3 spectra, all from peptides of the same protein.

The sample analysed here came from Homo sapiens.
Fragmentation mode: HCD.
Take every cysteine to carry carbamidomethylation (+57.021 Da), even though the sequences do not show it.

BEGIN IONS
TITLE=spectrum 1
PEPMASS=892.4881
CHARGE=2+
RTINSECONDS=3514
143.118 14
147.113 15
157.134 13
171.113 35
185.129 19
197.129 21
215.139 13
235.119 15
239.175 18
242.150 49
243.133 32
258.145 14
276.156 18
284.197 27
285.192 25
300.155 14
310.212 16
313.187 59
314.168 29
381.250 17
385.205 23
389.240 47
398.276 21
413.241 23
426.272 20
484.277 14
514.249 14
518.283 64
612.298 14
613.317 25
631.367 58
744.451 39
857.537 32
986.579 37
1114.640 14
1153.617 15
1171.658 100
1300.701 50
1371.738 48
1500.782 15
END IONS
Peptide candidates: {"VALEAEGQELLLELEK": "99%"}
Explained peaks:
ion	m/z
a2	143.118
y1	147.113
int AL-CO	157.134
b2	171.113
int AL	185.129
int LE-CO	215.139
int LE	243.133
y2-H2O	258.145
y2	276.156
b3	284.197
y3	389.240
b4	413.241
b5	484.277
y4	518.283
b6	613.317
y5	631.367
y6	744.451
y7	857.537
y8	986.579
y9	1114.640
b11	1153.617
y10	1171.658
y11	1300.701
y12	1371.738
y13	1500.782

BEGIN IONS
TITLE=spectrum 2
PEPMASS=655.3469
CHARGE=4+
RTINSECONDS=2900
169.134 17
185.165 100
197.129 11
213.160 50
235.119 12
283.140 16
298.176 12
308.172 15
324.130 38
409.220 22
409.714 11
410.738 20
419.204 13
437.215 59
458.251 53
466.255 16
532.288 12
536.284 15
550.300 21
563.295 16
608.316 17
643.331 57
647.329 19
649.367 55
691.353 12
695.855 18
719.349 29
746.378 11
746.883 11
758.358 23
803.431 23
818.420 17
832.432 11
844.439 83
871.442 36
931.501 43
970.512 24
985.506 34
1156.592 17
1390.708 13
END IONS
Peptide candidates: {"VLQ[Deamidated]GHIPGQPVTPHWVLDGQPWR": "99%"}
Explained peaks:
ion	m/z
int PV-CO	169.134
a2	185.165
int PV	197.129
b2	213.160
int PH	235.119
int PGQ	283.140
int PVT	298.176
int GHI	308.172
int Q[Deamidated]GH	324.130
int LQ[Deamidated]GH	437.215
y3	458.251
b9^2	466.255
int PVTPH	532.288
b5	536.284
y14^3	563.295
y5	643.331
y10^2	647.329
b6	649.367
y11^2	695.855
y12^2	746.378
y12^2 iso1	746.883
y6	758.358
y14^2	844.439
y7	871.442
b9	931.501
y8	970.512
y17^2	985.506
y9	1156.592
y11	1390.708

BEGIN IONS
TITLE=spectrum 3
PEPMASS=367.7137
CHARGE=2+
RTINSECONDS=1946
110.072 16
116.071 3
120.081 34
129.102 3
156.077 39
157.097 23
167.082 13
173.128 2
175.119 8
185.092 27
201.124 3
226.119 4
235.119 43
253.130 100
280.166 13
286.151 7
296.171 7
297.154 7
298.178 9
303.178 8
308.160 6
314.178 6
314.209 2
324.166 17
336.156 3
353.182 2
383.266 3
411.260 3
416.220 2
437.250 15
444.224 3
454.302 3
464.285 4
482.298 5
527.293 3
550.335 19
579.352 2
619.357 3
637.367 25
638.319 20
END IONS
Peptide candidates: {"PSLLAPH": "99%"}
Explained peaks:
ion	m/z
imm. H	110.072
y1	156.077
a2	157.097
b2-H2O	167.082
int SL-CO	173.128
b2	185.092
int SL	201.124
y2-H2O	235.119
y2	253.130
b3-H2O	280.166
b3	298.178
int SLL	314.209
y3	324.166
a4	383.266
b4	411.260
y4	437.250
a5	454.302
b5-H2O	464.285
b5	482.298
y5	550.335
b6	579.352
y6-H2O	619.357
y6	637.367

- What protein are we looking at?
  Disintegrin and metalloproteinase domain-containing protein 33 (ADAM33, Q9BZ11).

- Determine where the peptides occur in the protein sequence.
  VLQGHIPGQPVTPHWVLDGQPWR (30-52), VALEAEGQELLLELEK (68-83), PSLLAPH (583-589).

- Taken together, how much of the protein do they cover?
  Sequence coverage is 6% (46 of 813 residues).